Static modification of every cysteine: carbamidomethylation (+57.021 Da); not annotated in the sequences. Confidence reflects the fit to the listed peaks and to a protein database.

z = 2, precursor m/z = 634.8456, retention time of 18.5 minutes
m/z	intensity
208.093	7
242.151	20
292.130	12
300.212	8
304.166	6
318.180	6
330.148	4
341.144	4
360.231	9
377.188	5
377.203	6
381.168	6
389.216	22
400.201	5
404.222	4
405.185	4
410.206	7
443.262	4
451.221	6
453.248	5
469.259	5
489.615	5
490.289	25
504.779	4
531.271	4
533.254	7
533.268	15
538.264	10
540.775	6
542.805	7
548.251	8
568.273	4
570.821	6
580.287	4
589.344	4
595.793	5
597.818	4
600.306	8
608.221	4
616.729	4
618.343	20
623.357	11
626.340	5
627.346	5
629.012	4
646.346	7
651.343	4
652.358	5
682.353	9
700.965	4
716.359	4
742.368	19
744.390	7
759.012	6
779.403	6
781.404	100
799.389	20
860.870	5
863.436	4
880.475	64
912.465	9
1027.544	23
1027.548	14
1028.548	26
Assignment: GAIFVYQITEK [high, 99%]
Intensity explained: 51% | Backbone bonds with an ion: 7 of 10 | From protein: SIR4-interacting protein SIF2 (SIF2, P38262) | Residues: 339-349 | Organism: Saccharomyces cerevisiae | Precursor neutral mass: 1267.677 Da | Order not fixed by the main ion series: G1-A2, T9-K11
Explained peaks:
| m/z | ion |
|---|---|
| 377.20 | y3 +TEK |
| 490.29 | y4 +I |
| 618.34 | y5 +Q |
| 781.40 | y6 +Y |
| 880.48 | y7 +V |
| 1027.55 | y8 +F |
| 570.82 | y9++ +I |
| 242.15 | b3 +GAI |
| 389.22 | b4 +F |
| 651.34 | b6 +VY |
| 779.40 | b7 +Q |
| 863.44 | y7-NH3 |
| 597.82 | y10-NH3++ |
| 623.36 | a6 |
| 626.34 | parent-NH3++ |
| 292.13 | int. YQ |
| 410.21 | int. FVY |
| 538.26 | int. FVYQ |

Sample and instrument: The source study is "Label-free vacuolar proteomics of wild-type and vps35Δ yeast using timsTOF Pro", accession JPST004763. The sample comes from Saccharomyces cerevisiae. Conditions of this sample: strain: BY4741; material: isolated vacuoles; genotype: vps35 deletion; time: stationary phase. The proteins had been digested by trypsin. Spectra were acquired on timsTOF Pro.